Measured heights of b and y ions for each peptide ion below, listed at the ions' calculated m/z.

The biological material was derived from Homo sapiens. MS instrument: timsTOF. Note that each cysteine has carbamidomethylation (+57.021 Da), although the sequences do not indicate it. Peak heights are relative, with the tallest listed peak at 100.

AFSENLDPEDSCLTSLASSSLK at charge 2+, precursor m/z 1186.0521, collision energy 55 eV
306.145;69.2 b3
434.261;61.5 y4
521.293;74.4 y5
549.230;100.0 b5
592.330;50.4 y6
662.314;82.0 b6
777.341;76.1 b7
893.494;40.2 y9
1594.763;58.1 y15

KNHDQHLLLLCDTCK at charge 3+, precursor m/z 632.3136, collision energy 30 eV
380.678;83.0 b6^2
408.191;57.5 y3
437.220;87.3 b7^2
493.762;22.7 b8^2
495.231;27.7 b4
523.218;32.6 y4
550.304;59.6 b9^2
623.290;38.3 b5
636.826;74.5 y10^2
683.249;68.1 y5
700.855;68.8 y11^2
744.375;18.4 b12^2
760.349;61.7 b6
796.333;44.0 y6
873.433;14.9 b7
883.919;100.0 y14^2
909.417;48.2 y7
1022.501;77.3 y8

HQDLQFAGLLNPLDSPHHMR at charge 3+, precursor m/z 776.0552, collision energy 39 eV
306.159;43.8 y2
311.651;48.6 b5^2
339.169;100.0 y5^2
381.152;65.8 b3
420.704;52.1 b7^2
440.198;34.3 y7^2
443.218;71.2 y3
449.214;47.3 b8^2
505.756;67.8 b9^2
545.267;56.8 y9^2
562.298;52.1 b10^2
622.294;25.3 b5
677.330;64.4 y5
764.362;45.2 y6
769.363;30.1 b6
840.400;63.7 b7
879.389;29.4 y7
897.421;45.9 b8
992.473;36.3 y8
1010.505;38.4 b9
1031.020;34.3 y18^2
1089.526;9.6 y9
1123.589;51.4 b10
1203.569;27.4 y10
1237.632;32.2 b11
1557.795;40.4 y14

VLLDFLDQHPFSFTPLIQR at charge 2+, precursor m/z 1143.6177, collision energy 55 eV
213.160;83.0 b2
441.271;100.0 b4
529.346;54.5 y4
626.398;70.5 y5
701.423;70.5 b6
727.446;33.0 y6
816.450;64.8 b7
944.509;62.5 b8
961.547;36.4 y8
1081.568;39.8 b9
1108.615;35.2 y9
1205.668;88.6 y10
1342.727;42.0 y11

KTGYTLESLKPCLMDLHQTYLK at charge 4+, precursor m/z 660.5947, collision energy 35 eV
395.216;45.2 y6^2
451.758;86.1 y7^2
509.272;66.9 y8^2
524.308;72.2 y4
551.282;92.2 b5
574.792;72.2 y9^2
652.366;79.2 y5
664.366;31.3 b6
711.349;55.7 y11^2
759.876;58.3 y12^2
789.425;51.3 y6
793.409;33.9 b7
823.923;46.1 y13^2
869.431;61.7 b15^2
880.441;38.3 b8
880.465;28.7 y14^2
902.509;100.0 y7
923.981;66.1 y15^2
925.973;46.9 b16^2
988.503;61.7 y16^2
993.525;59.1 b9
1017.536;27.8 y8
1045.045;90.4 y17^2
1095.568;24.4 y18^2
1121.620;44.3 b10
1148.577;25.2 y9

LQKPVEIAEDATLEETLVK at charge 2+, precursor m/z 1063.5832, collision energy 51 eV
242.150;64.1 b2
370.245;31.0 b3
460.313;45.1 y4
566.366;37.3 b5
695.409;35.9 b6
808.493;51.4 b7
831.482;100.0 y7
1003.567;17.6 y9
1247.637;35.9 y11
1318.674;7.0 y12

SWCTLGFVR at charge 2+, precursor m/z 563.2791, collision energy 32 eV
274.119;48.9 b2
421.256;39.1 y3
434.149;45.1 b3
478.277;66.9 y4
591.361;71.4 y5
692.409;38.4 y6
852.440;100.0 y7

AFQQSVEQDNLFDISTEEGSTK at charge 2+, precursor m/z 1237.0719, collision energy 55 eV
392.214;75.7 y4
475.230;36.5 b4
521.257;35.5 y5
562.262;68.2 b5
650.299;52.3 y6
661.330;50.5 b6
751.347;47.7 y7
790.373;50.5 b7
838.379;100.0 y8
918.432;25.2 b8
951.463;58.0 y9
1033.458;38.3 b9
1066.490;25.2 y10
1213.558;46.7 y11
1555.712;48.6 y14

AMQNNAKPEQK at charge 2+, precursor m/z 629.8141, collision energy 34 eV
331.143;48.4 b3
404.214;28.5 y3
445.186;25.8 b4
501.267;100.0 y4
559.229;55.4 b5
629.362;52.7 y5
630.266;26.9 b6
700.399;41.4 y6
814.442;11.8 y7
928.485;36.0 y8
984.457;12.4 b9
1056.543;15.1 y9

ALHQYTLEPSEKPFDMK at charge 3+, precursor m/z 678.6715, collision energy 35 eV
278.153;45.9 y2
319.154;16.5 y5^2
322.187;64.5 b3
357.682;59.3 b6^2
383.202;5.2 y6^2
393.180;30.4 y3
450.246;67.5 b4
478.745;33.0 b8^2
491.239;43.8 y8^2
539.766;100.0 y9^2
540.249;5.2 y4
604.287;33.0 y10^2
613.309;58.7 b5
635.309;24.2 b11^2
637.301;80.9 y5
711.353;62.9 y12^2
714.357;38.7 b6
765.396;37.1 y6
792.884;53.6 y13^2
827.441;27.8 b7
856.914;46.4 y14^2
878.931;47.9 b15^2
894.439;29.9 y7
925.443;43.8 y15^2
956.484;46.4 b8
981.471;58.7 y8
1078.524;10.8 y9
1320.650;22.7 y11
1397.706;23.7 b12

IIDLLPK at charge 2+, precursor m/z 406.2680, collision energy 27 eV
244.166;100.0 y2
342.202;66.4 b3
357.250;93.7 y3
455.286;33.6 b4
585.361;100.0 y5
698.445;63.6 y6

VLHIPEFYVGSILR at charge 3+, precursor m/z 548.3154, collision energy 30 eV
288.203;32.5 y2
350.219;80.7 b3
401.287;18.3 y3
463.303;22.3 b4
488.319;10.7 y4
545.341;100.0 y5
644.409;9.6 y6
678.372;22.3 b12^2
689.398;16.2 b6
807.472;15.2 y7
836.466;35.0 b7
999.530;4.6 b8

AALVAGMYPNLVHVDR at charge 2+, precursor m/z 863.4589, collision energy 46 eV
256.166;86.4 b3
290.146;54.3 y2
355.234;100.0 b4
389.214;83.9 y3
526.273;83.9 y4
614.333;51.9 b7
625.342;70.4 y5
738.426;61.7 y6
777.396;16.1 b8
949.521;67.9 y8
1112.585;44.4 y9
1243.625;67.9 y10
1300.647;53.1 y11
1371.684;93.8 y12